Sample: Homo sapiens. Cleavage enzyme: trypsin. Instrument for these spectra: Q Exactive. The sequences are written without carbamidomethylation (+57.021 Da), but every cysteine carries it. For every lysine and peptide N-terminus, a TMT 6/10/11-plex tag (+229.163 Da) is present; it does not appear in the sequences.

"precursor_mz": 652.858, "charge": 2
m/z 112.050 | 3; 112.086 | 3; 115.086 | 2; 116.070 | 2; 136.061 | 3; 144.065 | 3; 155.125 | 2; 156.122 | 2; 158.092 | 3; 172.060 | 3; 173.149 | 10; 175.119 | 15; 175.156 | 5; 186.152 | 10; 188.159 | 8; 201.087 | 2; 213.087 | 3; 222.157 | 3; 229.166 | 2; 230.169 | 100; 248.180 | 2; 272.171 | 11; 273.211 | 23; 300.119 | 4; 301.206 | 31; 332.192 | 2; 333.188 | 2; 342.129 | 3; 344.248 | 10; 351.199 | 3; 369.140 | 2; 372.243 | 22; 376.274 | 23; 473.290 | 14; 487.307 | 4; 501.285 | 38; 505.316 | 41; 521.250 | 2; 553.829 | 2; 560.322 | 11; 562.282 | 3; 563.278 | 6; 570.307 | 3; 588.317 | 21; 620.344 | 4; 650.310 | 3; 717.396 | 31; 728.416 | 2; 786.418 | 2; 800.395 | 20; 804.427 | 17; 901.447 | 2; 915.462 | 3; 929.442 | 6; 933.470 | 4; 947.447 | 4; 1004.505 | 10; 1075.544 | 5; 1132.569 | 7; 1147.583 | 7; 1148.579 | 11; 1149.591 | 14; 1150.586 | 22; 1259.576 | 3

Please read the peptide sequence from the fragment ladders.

Precursor (2+) at m/z 652.858: neutral mass 1303.701 Da.

y ions: C-terminus first, starting mass water plus a proton (19.018):
y1 376.274: +357.256 = K(+229.16)
y2 505.316: +129.042 = a mass that would fit E
y3 620.344: +115.028 = D
y4 717.396: +97.052 = P
y5 804.427: +87.031 = S
y6 933.470: +129.043 = E
y7 1004.505: +71.035 = A
Step from the last y ion to MH+: 300.20 = A with the terminal +229.16

b ladder from the N-terminus, baseline proton = 1.007:
b1 301.206: +300.199 = A with the terminal +229.16
b2 372.243: +71.037 = A
b3 501.285: +129.042 = E
b4 588.317: +87.032 = S
b6 800.395: +212.078 = maybe D + P; order not shown
b7 929.442: +129.047 = a mass that would fit E
Last b -> MH+ - H2O (whole peptide): 357.26 = K(+229.16)

Reading, N- to C-terminus: AAESPD<129.047>K (unresolved stretches are given as masses).

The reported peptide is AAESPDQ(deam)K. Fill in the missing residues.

129.047 Da is Q(deam), whose residues add up to 129.043.
The whole peptide comes to 1303.703 Da, against 1303.701 measured.

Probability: 0.99
Fragment assignments: 376.274 is y1 | 505.316 is y2 | 620.344 is y3 | 717.396 is y4 | 804.427 is y5 | 933.470 is y6 | 1004.505 is y7 | 301.206 is b1 | 372.243 is b2 | 501.285 is b3 | 588.317 is b4 | 800.395 is b6 | 929.442 is b7 | 487.307 is y2-H2O | 786.418 is y5-H2O | 915.462 is y6-H2O | 570.307 is b4-H2O | 273.211 is a1 | 344.248 is a2 | 473.290 is a3 | 560.322 is a4 | 901.447 is a7 | 201.087 is internal-AE | 213.087 is internal-PD | 300.119 is internal-SPD | 342.129 is internal-PDQ(deam) | 230.169 is whole tag